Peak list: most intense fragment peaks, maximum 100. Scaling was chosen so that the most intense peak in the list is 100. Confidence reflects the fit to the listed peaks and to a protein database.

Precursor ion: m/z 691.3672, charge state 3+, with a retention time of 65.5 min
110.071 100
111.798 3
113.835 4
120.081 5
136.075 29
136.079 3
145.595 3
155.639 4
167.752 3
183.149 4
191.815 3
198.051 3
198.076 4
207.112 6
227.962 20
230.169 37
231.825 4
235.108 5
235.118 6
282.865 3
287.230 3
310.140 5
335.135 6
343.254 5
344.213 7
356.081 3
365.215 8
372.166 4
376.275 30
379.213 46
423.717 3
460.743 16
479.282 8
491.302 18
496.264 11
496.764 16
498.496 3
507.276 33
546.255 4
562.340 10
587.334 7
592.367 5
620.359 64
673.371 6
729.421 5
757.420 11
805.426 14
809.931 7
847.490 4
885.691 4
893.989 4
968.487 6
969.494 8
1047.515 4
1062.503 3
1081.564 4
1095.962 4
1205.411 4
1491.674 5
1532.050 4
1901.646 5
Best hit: [TMT6plex]-NYLHYALYDQADK[TMT6plex]
Probability: 99%
Other contenders: none found
PTMs: a TMT 6/10/11-plex tag on the N-terminus and a TMT 6/10/11-plex tag on K13
Chemical formula: C90[13C]8H144N20[15N]2O27
Theoretical neutral mass: 2071.0780 Da
Error: +0.8 ppm
Backbone bonds with an ion: 11 of 12
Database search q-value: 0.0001
Residues the ladder does not order: D9-Q10
Ions assigned: 110.071 = immonium H, 136.075 = immonium Y, 207.112 = int(YA-28), 230.169 = intact tag, 235.108 = int(YA), 344.213 = b1, 372.166 = int(HYA), 376.275 = y1, 379.213 = b4^2, 460.743 = b5^2, 479.282 = a2, 491.302 = y2, 496.264 = b6^2, 507.276 = b2, 562.340 = y3, 592.367 = a3, 620.359 = b3, 673.371 = y4-17, 729.421 = a4, 757.420 = b4, 805.426 = y5, 968.487 = y6, 1081.564 = y7

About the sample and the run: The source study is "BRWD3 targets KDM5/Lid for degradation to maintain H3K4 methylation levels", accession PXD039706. The sample was obtained from Drosophila melanogaster. The sample: material: embryos; time: 18-24 h after egg laying; extract: anti-HA immunoprecipitation; mixed conditions: BRWD3-HA IP and Oregon-R control IP, 3 replicates each. Digestion protease: trypsin. Acquired on Orbitrap Fusion with HCD.